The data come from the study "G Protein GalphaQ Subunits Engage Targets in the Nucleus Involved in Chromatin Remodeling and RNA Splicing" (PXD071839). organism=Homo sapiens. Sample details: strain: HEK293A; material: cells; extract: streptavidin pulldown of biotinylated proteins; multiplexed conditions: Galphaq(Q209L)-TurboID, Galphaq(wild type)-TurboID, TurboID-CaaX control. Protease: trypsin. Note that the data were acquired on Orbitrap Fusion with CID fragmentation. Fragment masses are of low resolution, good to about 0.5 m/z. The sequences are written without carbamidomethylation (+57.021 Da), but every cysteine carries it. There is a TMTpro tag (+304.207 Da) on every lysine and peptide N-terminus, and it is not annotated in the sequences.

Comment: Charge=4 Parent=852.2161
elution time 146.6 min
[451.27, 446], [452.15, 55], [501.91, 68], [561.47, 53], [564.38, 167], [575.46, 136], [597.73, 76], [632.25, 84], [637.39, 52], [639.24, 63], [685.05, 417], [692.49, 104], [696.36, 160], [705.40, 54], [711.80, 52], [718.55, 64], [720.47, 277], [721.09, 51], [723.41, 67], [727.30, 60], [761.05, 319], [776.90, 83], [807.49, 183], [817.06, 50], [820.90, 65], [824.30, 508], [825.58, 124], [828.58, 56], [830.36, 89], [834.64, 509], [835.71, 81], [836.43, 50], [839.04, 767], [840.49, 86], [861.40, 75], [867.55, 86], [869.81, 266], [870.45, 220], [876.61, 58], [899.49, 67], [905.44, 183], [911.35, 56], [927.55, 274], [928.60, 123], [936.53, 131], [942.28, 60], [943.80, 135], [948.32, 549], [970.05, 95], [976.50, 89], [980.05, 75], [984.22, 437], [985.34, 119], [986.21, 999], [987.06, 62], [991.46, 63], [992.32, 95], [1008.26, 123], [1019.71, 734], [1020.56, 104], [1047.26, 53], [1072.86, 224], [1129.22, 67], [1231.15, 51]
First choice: FHNLEGFLEEFADIAKEDQIK
Confidence: secure
PTMs: only the fixed ones; Precursor error: -2.5 ppm; Intensity explained: 58%; Protein match: Chromodomain-helicase-DNA-binding protein 4 (CHD4, Q14839); Residues: 924-944
Labelled peaks:
[451.27, 446] "y1", [452.15, 55] "unknown", [501.91, 68] "b6(2+)", [561.47, 53] "a2", [564.38, 167] "y2", [575.46, 136] "b7(2+)", [597.73, 76] "unknown", [632.25, 84] "unknown", [637.39, 52] "unknown", [639.24, 63] "unknown", [685.05, 417] "y6(2+)", [692.49, 104] "y3", [696.36, 160] "b9(2+)", [705.40, 54] "unknown", [711.80, 52] "unknown", [718.55, 64] "unknown", [720.47, 277] "y7(2+)", [721.09, 51] "unknown", [723.41, 67] "unknown", [727.30, 60] "unknown", [761.05, 319] "b10(2+)", [776.90, 83] "y8(2+)", [807.49, 183] "y4", [817.06, 50] "unknown", [820.90, 65] "unknown", [824.30, 508] "b16(3+)", [825.58, 124] "unknown", [828.58, 56] "unknown", [830.36, 89] "unknown", [834.64, 509] "b11(2+)", [835.71, 81] "unknown", [836.43, 50] "unknown", [839.04, 767] "unknown", [840.49, 86] "unknown", [861.40, 75] "unknown", [867.55, 86] "unknown", [869.81, 266] "b12(2+) or y10(2+)", [870.45, 220] "unknown", [876.61, 58] "unknown", [899.49, 67] "unknown", [905.44, 183] "unknown", [911.35, 56] "unknown", [927.55, 274] "b13(2+) or b5-H2O", [928.60, 123] "unknown", [936.53, 131] "y5", [942.28, 60] "unknown", [943.80, 135] "y11(2+)", [948.32, 549] "b19(3+)", [970.05, 95] "unknown", [976.50, 89] "unknown", [980.05, 75] "unknown", [984.22, 437] "b14(2+)", [985.34, 119] "unknown", [986.21, 999] "unknown", [987.06, 62] "unknown", [991.46, 63] "unknown", [992.32, 95] "unknown", [1008.26, 123] "y12(2+)", [1019.71, 734] "b15(2+)", [1020.56, 104] "unknown", [1047.26, 53] "unknown", [1072.86, 224] "y13(2+)", [1129.22, 67] "y14(2+)", [1231.15, 51] "y16(2+)"